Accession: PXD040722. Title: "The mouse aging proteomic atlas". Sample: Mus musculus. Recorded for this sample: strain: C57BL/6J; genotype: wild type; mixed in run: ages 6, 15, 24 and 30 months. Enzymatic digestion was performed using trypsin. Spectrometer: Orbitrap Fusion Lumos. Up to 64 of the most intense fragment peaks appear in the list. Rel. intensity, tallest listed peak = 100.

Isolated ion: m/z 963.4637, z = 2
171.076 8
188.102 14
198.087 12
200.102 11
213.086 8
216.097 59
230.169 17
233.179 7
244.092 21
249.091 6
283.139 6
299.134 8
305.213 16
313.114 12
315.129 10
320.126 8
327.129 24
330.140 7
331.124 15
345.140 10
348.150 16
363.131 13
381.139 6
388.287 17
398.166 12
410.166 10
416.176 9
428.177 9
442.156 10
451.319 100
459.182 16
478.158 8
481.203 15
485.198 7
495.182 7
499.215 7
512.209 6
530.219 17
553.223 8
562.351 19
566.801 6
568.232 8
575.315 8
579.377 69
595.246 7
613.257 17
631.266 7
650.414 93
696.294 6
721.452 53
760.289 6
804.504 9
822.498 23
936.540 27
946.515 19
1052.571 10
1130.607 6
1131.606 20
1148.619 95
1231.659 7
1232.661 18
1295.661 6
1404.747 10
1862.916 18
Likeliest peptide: NTDQATM[Oxidation]PDNTAAQK[TMTpro]
Certainty: very high, 99%
Other possibilities: none
Calculated mass: 1924.9121 Da
Explained intensity: 73%
Cleavages seen: 12 of 14
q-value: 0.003
Protein: Myosin-14 (Myh14, Q6URW6)
Residues: 389-403
Neutral mass: 1924.913 Da
Residues the ladder does not order: N1-T2, P8-D9
Assignments: [(188.102, "a2"), (198.087, "b2-H2O"), (200.102, "internal QA"), (213.086, "internal PD"), (216.097, "b2"), (244.092, "internal DQ"), (249.091, "internal TM[Oxidation]"), (305.213, "intact tag"), (313.114, "b3-H2O"), (315.129, "internal DQA"), (320.126, "internal ATM[Oxidation]"), (327.129, "internal PDN"), (331.124, "b3"), (345.140, "internal TDQ"), (416.176, "internal TDQA"), (428.177, "internal PDNT"), (442.156, "b4-NH3"), (451.319, "y1"), (459.182, "b4"), (499.215, "internal PDNTA"), (512.209, "b5-H2O"), (530.219, "b5"), (562.351, "y2-NH3"), (579.377, "y2"), (613.257, "b6-H2O"), (631.266, "b6"), (650.414, "y3"), (721.452, "y4"), (760.289, "b7-H2O"), (822.498, "y5"), (936.540, "y6"), (1130.607, "y8-H2O"), (1148.619, "y8"), (1231.659, "y9-CH4SO"), (1295.661, "y9")]